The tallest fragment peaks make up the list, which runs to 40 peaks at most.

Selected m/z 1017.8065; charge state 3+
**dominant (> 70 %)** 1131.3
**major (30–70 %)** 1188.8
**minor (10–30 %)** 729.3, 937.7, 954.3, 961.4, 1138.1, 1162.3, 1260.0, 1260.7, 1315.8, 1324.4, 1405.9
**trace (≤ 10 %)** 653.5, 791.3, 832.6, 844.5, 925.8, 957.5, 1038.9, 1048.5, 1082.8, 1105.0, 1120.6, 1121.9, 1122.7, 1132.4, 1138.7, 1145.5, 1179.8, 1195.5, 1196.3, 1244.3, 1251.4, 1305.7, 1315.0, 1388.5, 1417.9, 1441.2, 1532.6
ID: GIAYQE(me)DPSGLGGENEDGKYIDPLADDAK
Estimated confidence: uncertain, 60%
Runners-up: GIAYQED(me)PSGLGGENEDGKYIDPLADDAK (outside chance, 25%); something unlisted (outside chance, 15%)
Neutral mass: 3050.398 Da
Annotated peaks, taking the likeliest candidate:
1131.3 y22++
1188.8 y23++
954.3 y18++
1260.0 y24++
961.4 y27+++
937.7 y26+++
729.3 y7+
1324.4 y25++
1162.3 b22++
1405.9 y26++
791.3 b7+
844.5 y8+
1441.2 y27++
1145.5 b11+
832.6 y15++
653.5 y12++
1305.7 y12+
1417.9 b27++
1120.6 y10+

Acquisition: The analysed material came from Verticillium longisporum. Sample conditions: strain: Vl43; material: culture supernatant (exoproteome); medium: simulated xylem medium; time: 4 days in test medium after 4 days pre-culture. Proteolysis: trypsin. Instrument: LTQ Orbitrap Velos, CID. Fragments were measured at unit resolution, so match them within 0.5 m/z.